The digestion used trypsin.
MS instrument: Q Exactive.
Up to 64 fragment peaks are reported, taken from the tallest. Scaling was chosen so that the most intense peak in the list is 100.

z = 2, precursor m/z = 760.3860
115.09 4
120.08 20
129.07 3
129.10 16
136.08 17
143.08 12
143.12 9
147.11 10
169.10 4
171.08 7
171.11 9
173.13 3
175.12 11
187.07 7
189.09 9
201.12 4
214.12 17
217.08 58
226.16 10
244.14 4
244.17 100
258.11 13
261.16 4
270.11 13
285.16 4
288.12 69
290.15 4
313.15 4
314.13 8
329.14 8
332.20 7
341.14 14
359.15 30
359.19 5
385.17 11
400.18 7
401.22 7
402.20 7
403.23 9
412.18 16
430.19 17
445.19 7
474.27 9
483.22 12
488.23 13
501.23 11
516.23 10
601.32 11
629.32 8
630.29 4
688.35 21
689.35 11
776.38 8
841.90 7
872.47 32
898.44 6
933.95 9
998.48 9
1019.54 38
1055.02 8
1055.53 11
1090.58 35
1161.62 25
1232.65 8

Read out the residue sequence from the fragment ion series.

Precursor neutral mass is 1518.757 Da (m/z 760.3860, charge state 2+).

y ladder as read from the C-terminus, with water plus a proton (19.018) as the base:
y1 147.11: +128.09 = K
y2 244.17: +97.06 = P
y3 359.19: +115.02 = D
y4 488.23: +129.04 = E
y5 601.32: +113.09 = L/I
y6 688.35: +87.03 = S
y8 872.47: +184.12 = a gap consistent with A + L/I
y9 1019.54: +147.07 = F
y10 1090.58: +71.04 = A
y11 1161.62: +71.04 = A
y12 1232.65: +71.03 = A
From the last y ion up to MH+: 287.11 = a gap consistent with T + W

b ions: N-terminus first, starting mass one proton (1.007):
b2 217.08: +216.07 = a gap consistent with D + T, or E + S
b3 288.12: +71.04 = A
b4 359.15: +71.03 = A
b5 430.19: +71.04 = A
b6 501.23: +71.04 = A

Sequence with mass gaps: <216.07>AAAAF<184.12>SLEDPK. Mass does not tell L from I, so L stands for either.

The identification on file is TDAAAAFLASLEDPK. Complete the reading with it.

TD accounts for the 216.07 gap (calc. 216.075).
LA accounts for the 184.12 gap (calc. 184.121).
Peptide mass: 1518.757 Da (calculated).

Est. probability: 99%
Explained peaks: 147.11 -> y1, 244.17 -> y2, 359.19 -> y3, 488.23 -> y4, 601.32 -> y5, 688.35 -> y6, 872.47 -> y8, 1019.54 -> y9, 1090.58 -> y10, 1161.62 -> y11, 1232.65 -> y12, 217.08 -> b2, 288.12 -> b3, 359.15 -> b4, 430.19 -> b5, 501.23 -> b6, 129.10 -> y1-H2O, 226.16 -> y2-H2O, 270.11 -> b3-H2O, 341.14 -> b4-H2O, 412.18 -> b5-H2O, 483.22 -> b6-H2O, 630.29 -> b7-H2O, 189.09 -> a2, 402.20 -> a5, 115.09 -> int AA-CO, 143.08 -> int AA, 173.13 -> int SL-CO, 187.07 -> int DA, 201.12 -> int SL, 214.12 -> int AAA, 258.11 -> int DAA, 261.16 -> int FL, 285.16 -> int AAAA, 290.15 -> int AAF, 329.14 -> int DAAA, 332.20 -> int AFL, 403.23 -> int AAFL, 445.19 -> int SLED, 120.08 -> imm(F)